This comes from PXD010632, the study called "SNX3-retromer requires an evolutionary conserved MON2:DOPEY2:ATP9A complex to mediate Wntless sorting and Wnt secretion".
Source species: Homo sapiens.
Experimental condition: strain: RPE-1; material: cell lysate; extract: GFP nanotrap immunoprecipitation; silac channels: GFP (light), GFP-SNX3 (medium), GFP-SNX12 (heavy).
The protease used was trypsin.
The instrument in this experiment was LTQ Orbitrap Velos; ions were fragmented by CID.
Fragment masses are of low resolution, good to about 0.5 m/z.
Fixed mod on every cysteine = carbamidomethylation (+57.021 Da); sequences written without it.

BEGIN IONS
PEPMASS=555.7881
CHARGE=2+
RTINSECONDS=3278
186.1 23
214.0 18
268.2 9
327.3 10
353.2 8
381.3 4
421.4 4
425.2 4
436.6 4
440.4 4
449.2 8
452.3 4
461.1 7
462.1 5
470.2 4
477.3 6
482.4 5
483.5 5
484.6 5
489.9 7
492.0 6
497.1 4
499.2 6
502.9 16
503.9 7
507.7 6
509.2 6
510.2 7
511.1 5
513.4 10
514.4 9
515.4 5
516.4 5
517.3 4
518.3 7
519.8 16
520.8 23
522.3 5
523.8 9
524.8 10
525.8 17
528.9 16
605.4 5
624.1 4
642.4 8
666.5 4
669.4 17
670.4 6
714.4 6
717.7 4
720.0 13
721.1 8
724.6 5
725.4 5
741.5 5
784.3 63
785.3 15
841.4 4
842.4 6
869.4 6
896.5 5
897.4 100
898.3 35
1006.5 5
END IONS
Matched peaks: y(2) = 268.2; y(3) = 381.3; y(4) = 509.2; y(5) = 669.4; y(6) = 784.3; y(7) = 897.4; b(2) = 214.0; b(3) = 327.3; b(4)-NH3 = 425.2; a(2) = 186.1; y(5) iso1 = 670.4; y(6) iso1 = 785.3; y(7) iso1 = 898.3
Top hit: NVIDCQLSR(+6)
Assignment confidence: near certain, 99%
PTMs: a heavy SILAC label on R9
Monoisotopic mass: 1109.5595 Da
Bonds covered: 6 of 8
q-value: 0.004
Measured neutral mass: 1109.562 Da
Order taken from the database: N1-V2, S8-R9